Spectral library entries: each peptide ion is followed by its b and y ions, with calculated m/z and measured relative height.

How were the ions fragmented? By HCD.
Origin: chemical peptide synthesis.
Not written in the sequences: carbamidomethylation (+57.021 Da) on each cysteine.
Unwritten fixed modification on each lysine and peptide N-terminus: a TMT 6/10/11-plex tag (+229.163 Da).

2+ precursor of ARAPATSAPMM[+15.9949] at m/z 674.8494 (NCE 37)
166.053 : 47 (y1)
297.094 : 35 (y2)
301.207 : 4 (b1)
394.146 : 58 (y3)
399.245 : 6 (b6 2+)
442.761 : 34 (b7 2+)
457.308 : 13 (b2)
465.184 : 8 (y4)
478.280 : 72 (b8 2+)
526.806 : 35 (b9 2+)
528.346 : 6 (b3)
592.326 : 20 (b10 2+)
696.435 : 4 (b5)
797.483 : 8 (b6)
884.515 : 43 (b7)
955.552 : 100 (b8)
1183.646 : 5 (b10)

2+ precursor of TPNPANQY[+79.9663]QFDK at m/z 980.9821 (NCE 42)
331.218 : 84 (b1)
376.276 : 100 (y1)
428.271 : 2 (b2)
491.303 : 24 (y2)
542.314 : 41 (b3)
638.371 : 28 (y3)
639.366 : 8 (b4)
710.403 : 6 (b5)
766.430 : 18 (y4)
824.446 : 8 (b6)
952.505 : 5 (b7)
1009.459 : 9 (y5)
1137.518 : 2 (y6)
1251.561 : 4 (y7)
1323.593 : 2 (b9)
1419.651 : 5 (y9)

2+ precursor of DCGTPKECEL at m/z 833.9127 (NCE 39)
345.197 : 100 (b1)
421.175 : 3 (y3)
505.228 : 32 (b2)
559.307 : 30 (b6 2+)
562.249 : 41 (b3)
623.829 : 31 (b7 2+)
663.297 : 81 (b4)
703.844 : 12 (b8 2+)
760.350 : 3 (b5)
768.365 : 25 (b9 2+)
907.476 : 8 (y5)
1004.528 : 76 (y6)
1105.576 : 5 (y7)
1162.598 : 8 (y8)
1322.628 : 11 (y9)

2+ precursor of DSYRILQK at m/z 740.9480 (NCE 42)
345.197 : 60 (b1)
376.200 : 6 (b4 2+)
376.276 : 69 (y1)
432.229 : 27 (b2)
504.334 : 47 (y2)
525.337 : 5 (y6 2+)
568.853 : 100 (y7 2+)
595.292 : 21 (b3)
617.418 : 50 (y3)
730.502 : 29 (y4)
751.394 : 20 (b4)
977.562 : 9 (b6)
1105.620 : 12 (b7)
1136.699 : 13 (y7)